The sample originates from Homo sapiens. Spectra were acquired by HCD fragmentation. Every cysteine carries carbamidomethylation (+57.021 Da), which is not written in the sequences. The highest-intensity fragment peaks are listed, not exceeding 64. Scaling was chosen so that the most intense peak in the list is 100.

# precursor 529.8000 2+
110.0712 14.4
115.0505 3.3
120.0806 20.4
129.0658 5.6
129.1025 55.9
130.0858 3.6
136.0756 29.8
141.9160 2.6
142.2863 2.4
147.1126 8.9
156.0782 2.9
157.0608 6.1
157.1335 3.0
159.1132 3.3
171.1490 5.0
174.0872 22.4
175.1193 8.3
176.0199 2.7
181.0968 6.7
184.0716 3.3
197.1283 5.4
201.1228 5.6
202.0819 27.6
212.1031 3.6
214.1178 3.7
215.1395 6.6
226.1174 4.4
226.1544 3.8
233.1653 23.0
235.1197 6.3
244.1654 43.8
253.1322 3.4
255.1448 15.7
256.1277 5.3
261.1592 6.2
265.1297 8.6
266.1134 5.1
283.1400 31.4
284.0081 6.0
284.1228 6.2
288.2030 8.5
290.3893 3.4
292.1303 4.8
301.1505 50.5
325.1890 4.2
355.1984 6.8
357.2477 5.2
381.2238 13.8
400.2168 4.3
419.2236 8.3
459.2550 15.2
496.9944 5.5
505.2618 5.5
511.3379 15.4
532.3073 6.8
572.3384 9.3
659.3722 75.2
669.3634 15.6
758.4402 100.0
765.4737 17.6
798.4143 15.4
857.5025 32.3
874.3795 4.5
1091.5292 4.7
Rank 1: NSVVSLSQPK
Reliability: 90%
Alternatives: none close
Chemical formula: C45H79N13O16
Theoretical neutral mass: 1057.5768 Da
Precursor mass error: +8.2 ppm
Bonds covered: 7 of 9
Observed mass: 1057.585 Da
Stretches of unproven order: N1-S2, S7-Q8
Ion assignments:
129.1025: y1-H2O+
130.0858: y1-NH3+
147.1126: y1+
174.0872: a2+
184.0716: b2-H2O+
201.1228: int SL
202.0819: b2+
226.1174: int QP
226.1544: y2-H2O+
244.1654: y2+
283.1400: b3-H2O+
284.1228: b3-NH3+
301.1505: b3+
355.1984: y3-NH3+
400.2168: b4+
459.2550: y4+
572.3384: y5+
659.3722: y6+
758.4402: y7+
857.5025: y8+